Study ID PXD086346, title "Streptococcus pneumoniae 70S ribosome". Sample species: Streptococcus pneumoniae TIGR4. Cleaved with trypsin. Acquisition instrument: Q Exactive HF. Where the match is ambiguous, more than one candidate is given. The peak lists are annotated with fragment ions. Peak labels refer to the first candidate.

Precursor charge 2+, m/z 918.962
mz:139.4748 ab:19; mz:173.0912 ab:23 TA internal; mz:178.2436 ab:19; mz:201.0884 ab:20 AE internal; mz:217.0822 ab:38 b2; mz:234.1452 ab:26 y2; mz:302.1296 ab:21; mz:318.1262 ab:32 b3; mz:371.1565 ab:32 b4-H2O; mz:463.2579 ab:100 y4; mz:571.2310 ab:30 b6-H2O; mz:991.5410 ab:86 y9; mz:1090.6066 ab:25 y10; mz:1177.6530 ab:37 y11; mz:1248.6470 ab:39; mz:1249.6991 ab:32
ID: SETAEAASVTTNLVTQSK
Certainty: 90%
Monoisotopic mass: 1835.9113 Da | Share of listed intensity explained: 78% | Source protein: Branched-chain amino acid ABC transporter, amino acid-binding protein (livJ, A0A0H2UPD6) | Residues: 91-108 | Order not fixed by the main ion series: S1-E2, A4-A7, T10-V14, T15-Q16, S17-K18